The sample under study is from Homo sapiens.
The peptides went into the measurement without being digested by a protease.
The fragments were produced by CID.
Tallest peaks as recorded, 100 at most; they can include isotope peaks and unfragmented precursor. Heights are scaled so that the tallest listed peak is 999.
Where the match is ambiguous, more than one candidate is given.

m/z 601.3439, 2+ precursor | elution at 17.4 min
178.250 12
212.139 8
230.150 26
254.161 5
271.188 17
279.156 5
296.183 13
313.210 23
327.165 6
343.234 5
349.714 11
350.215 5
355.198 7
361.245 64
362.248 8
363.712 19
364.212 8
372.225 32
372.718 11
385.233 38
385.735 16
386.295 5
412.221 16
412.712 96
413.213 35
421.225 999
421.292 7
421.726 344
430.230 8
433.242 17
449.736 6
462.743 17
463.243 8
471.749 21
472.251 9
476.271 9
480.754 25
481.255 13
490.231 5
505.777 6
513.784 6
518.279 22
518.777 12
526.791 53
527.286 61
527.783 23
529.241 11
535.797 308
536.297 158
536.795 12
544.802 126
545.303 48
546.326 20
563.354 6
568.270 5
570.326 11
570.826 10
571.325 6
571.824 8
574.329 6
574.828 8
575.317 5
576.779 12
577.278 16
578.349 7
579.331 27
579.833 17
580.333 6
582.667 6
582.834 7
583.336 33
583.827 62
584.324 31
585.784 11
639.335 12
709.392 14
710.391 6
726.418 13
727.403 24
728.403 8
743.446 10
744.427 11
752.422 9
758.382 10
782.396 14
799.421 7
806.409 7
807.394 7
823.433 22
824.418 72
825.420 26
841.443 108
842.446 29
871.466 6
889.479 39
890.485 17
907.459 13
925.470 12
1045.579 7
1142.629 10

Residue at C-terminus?
Leucine or isoleucine (L/I).

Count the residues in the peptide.
9 amino acid residues.

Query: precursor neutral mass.
M = (m/z − 1.00728) × 2 = 1200.673 Da.

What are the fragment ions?
421.23,b6++
421.73,b6++ iso1
535.80,b8++
536.30,b8++ iso1
841.44,b6
412.71,b6-NH3++
824.42,b6-NH3
361.25,y3
527.29,b8-NH3++
526.79,b8-H2O++
889.48,y7
413.21,b6-NH3++ iso1
842.45,b6 iso1
230.15,int(TK)
825.42,b6-NH3 iso1
527.78,b8-NH3++ iso1
313.21,b2
823.43,b6-H2O
471.75,b7++
546.33,b4-NH3
363.71,b5++
433.24,b3-NH3
890.49,y7 iso1
462.74,b7-H2O++
412.22,b6-H2O++
709.39,b5-NH3
726.42,b5
296.18,b2-NH3
925.47,b7-NH3
639.34,y5
536.80,b8++ iso2
529.24,int(HIYD)
472.25,b7++ iso1
752.42,y6
476.27,y4
364.21,b5++ iso1
463.24,b7-H2O++ iso1
362.25,y3 iso1
212.14,int(TK-H2O)
1045.58,y8
355.20,b5-NH3++
871.47,y7-H2O
710.39,b5-NH3 iso1
563.35,b4
343.23,y3-H2O

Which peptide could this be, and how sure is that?
RRHIYDTKL
Conf.: 99%

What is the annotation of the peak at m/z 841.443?
m/z 841.443 = b6; the first 6 residues (RRHIYD), charge 1+.

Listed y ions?
y3, y4, y5, y6, y7 and y8.